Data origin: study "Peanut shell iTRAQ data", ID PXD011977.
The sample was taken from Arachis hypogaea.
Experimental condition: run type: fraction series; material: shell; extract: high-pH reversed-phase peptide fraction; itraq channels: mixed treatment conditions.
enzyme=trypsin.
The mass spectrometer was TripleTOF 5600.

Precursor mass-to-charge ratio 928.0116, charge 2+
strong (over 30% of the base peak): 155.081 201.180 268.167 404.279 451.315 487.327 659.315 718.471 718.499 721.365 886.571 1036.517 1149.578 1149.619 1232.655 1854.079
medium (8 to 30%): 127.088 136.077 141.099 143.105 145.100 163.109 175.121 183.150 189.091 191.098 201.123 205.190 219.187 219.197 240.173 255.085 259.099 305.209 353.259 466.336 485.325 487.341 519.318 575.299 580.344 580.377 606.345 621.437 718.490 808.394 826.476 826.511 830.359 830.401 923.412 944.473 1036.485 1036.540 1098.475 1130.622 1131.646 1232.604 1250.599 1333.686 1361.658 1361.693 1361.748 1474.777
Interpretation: GPILLEDYQFVEK[iTRAQ8plex]
Conf.: 99%
Cleavages seen: 7 of 12
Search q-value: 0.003
Source protein: Catalase (Ahy_A08g037744, A0A445BRP0)
Location: 38-50
Ions assigned: 127.088 a2 | 136.077 imm(Y) | 155.081 b2 | 240.173 a3 | 268.167 b3 | 451.315 y1 | 826.511 y4 | 1232.655 y7 | 1361.693 y8 | 1474.777 y9